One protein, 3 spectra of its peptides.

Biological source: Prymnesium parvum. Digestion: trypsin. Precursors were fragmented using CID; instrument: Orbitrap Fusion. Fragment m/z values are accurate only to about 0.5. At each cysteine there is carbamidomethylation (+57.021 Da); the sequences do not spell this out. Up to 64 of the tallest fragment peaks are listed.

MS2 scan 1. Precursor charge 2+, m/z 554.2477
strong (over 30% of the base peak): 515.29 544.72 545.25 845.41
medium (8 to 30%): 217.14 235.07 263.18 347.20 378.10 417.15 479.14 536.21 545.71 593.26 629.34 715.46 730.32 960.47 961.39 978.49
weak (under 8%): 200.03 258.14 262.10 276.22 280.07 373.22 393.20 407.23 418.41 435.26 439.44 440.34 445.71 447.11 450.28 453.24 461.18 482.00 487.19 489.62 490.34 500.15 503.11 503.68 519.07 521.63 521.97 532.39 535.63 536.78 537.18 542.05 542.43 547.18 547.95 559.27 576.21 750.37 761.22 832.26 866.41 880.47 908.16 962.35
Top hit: FDDTNPAAEK
ID confidence: 99%
Fragment assignments:
- precursor-H2O(2+), 545.25
- y8, 845.41
- y5, 515.29
- b2, 263.18
- b5, 593.26
- y9, 960.47
- b4, 479.14
- y7, 730.32
- y6, 629.34
- b3, 378.10
- y3, 347.20
- a2, 235.07
- y2, 276.22
- b4-H2O, 461.18
- b8, 832.26
- b5-NH3, 576.21

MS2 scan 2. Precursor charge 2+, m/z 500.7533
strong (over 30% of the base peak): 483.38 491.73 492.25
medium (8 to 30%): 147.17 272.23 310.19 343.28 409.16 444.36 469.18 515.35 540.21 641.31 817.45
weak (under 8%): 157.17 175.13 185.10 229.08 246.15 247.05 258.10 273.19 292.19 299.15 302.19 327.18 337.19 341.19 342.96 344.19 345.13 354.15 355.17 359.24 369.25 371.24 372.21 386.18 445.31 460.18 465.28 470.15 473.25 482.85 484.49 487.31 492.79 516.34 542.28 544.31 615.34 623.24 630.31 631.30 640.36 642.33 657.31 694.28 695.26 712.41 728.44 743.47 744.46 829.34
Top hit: QELDATAPR
ID confidence: 99%
Fragment assignments:
- precursor-H2O(2+), 491.73
- y2, 272.23
- y3 or a3, 343.28
- y4, 444.36
- b6-NH3, 641.31
- b4-NH3, 469.18
- y5, 515.35
- b5-NH3, 540.21
- y7, 743.47
- y1, 175.13
- b3, 371.24
- y4 M+1, 445.31
- y5 M+1, 516.34
- b2, 258.10
- b6-NH3 M+1, 642.33
- y7 M+1, 744.46
- b3-NH3, 354.15
- b4-NH3 M+1, 470.15
- y1-H2O, 157.17
- b6-H2O, 640.36
- b7-NH3, 712.41

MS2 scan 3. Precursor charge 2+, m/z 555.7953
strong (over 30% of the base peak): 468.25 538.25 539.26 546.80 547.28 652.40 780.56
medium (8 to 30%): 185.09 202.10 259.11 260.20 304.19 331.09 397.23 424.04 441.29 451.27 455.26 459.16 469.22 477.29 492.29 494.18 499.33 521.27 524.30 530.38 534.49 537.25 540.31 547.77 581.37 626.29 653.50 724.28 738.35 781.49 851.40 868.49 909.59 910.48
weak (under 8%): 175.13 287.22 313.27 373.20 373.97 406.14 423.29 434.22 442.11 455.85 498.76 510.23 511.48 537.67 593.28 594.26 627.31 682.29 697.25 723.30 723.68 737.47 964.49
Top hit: NSEGALAAHLK
ID confidence: 99%
Fragment assignments:
- precursor-H2O(2+), 547.28
- y5, 539.26
- y8, 780.56
- y6, 652.40
- y4, 468.25
- y9, 909.59
- y8 M+1, 781.49
- b2, 202.10
- y9(2+), 455.26
- y9 M+1, 910.48
- y3, 397.23
- b3, 331.09
- b9, 851.40
- y5 M+1, 540.31
- y6 M+1, 653.50
- y4-NH3, 451.27
- y2, 260.20
- b5, 459.16
- b7-NH3, 626.29
- b2-NH3, 185.09
- b10, 964.49
- y10(2+), 498.76
- y7, 723.30
- b8-NH3, 697.25

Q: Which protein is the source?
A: glutamine--tRNA ligase (AB1Y20_008785, A0AB34ITD5).

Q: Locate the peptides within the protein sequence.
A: NSEGALAAHLK (122-132), FDDTNPAAEK (177-186), QELDATAPR (458-466).

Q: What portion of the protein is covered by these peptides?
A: Coverage by residue: 30 of 702 (4%).